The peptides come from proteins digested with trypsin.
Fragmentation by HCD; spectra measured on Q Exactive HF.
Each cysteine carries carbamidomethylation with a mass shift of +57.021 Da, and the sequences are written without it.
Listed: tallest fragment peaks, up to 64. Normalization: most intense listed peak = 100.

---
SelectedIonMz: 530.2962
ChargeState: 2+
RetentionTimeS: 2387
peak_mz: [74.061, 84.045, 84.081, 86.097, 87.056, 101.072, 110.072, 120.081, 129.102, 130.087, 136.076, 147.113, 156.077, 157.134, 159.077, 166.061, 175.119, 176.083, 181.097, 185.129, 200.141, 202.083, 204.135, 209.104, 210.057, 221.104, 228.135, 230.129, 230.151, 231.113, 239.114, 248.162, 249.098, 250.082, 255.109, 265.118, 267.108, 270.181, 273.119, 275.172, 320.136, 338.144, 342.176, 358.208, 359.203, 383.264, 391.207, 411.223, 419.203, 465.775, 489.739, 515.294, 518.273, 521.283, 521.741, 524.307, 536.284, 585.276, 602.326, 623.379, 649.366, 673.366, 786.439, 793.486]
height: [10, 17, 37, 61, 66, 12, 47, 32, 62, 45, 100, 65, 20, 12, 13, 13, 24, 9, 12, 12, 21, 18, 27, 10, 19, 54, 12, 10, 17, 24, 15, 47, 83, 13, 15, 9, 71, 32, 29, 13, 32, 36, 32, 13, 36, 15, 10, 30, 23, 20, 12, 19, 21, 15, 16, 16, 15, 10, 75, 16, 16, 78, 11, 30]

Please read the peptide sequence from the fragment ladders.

Precursor at m/z 530.2962 and 2+, hence neutral mass 1058.578 Da.

y series, read from the C-terminus, beginning at water plus a proton (19.018):
y1 147.113: +128.095 = K
y2 248.162: +101.049 = T
y3 411.223: +163.061 = Y
y4 524.307: +113.084 = L/I
y5 623.379: +99.072 = V
y7 793.486: +170.107 = perhaps A + V, or G + L/I (order unknown)
Gap between the last y ion and the whole peptide (MH+): 266.10 = perhaps E + H (order unknown)

From the N-terminus, the b series, with one proton (1.007) as its origin:
b2 267.108: +266.101 = perhaps E + H (order unknown)
b3 338.144: +71.036 = A
b5 536.284: +198.140 = tentatively V + V
b6 649.366: +113.082 = L/I
What is left from the last b ion to MH+ less water: 392.21 = a gap (residues unknown)

Given the precursor mass, the b ion at 338.144 and the y ion at 623.379 break bonds that are 99.07 apart: V

So far the sequence reads <gap 266.101>AVVLYTK, with masses in place of the unread parts. L = Leu or Ile.

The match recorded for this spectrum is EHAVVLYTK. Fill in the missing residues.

266.101: EH, 266.102 by calculation
Its calculated mass is 1058.576 Da, and the precursor gives 1058.578.

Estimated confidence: 0.99
Matched peaks:
74.061,T immonium
84.045,E-18 immonium
84.081,K-17 immonium
86.097,L/I immonium
110.072,H immonium
129.102,y1-18
130.087,y1-17
136.076,Y immonium
147.113,y1
209.104,internal HA
230.151,y2-18
239.114,a2
248.162,y2
249.098,b2-18
265.118,internal YT
267.108,b2
270.181,internal AVV
320.136,b3-18
338.144,b3
383.264,internal AVVL
411.223,y3
419.203,b4-18
465.775,y8^2
518.273,b5-18
521.283,p-18^2
524.307,y4
536.284,b5
623.379,y5
649.366,b6
793.486,y7